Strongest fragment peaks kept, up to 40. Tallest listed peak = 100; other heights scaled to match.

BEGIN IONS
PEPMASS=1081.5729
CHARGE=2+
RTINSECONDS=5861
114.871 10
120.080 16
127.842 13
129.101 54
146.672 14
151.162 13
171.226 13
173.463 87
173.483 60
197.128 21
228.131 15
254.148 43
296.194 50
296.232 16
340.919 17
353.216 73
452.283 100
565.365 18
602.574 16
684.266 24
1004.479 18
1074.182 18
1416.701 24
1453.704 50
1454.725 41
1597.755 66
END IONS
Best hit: [Carbamidomethyl]-VPVVLGSPDDVQEYISIFK (35%); else another sequence or form (65%)
Measured neutral mass: 2161.131 Da
Interpreted peaks:
m/z 120.080: Imm-F
m/z 129.101: a1
m/z 197.128: PV internal
m/z 228.131: VQ internal
m/z 254.148: b2
m/z 296.194: PVV internal
m/z 353.216: b3
m/z 452.283: b4
m/z 565.365: b5
m/z 1453.704: y12
m/z 1597.755: y14

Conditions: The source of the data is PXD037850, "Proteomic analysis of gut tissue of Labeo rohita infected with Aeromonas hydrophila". This one is from Labeo rohita. Recorded for this sample: material: intestine tissue; treatment: vehicle (PBS injection); time: 48 hours post infection. Protein cleavage by trypsin. The instrument in this experiment was Orbitrap Fusion; ions were fragmented by HCD.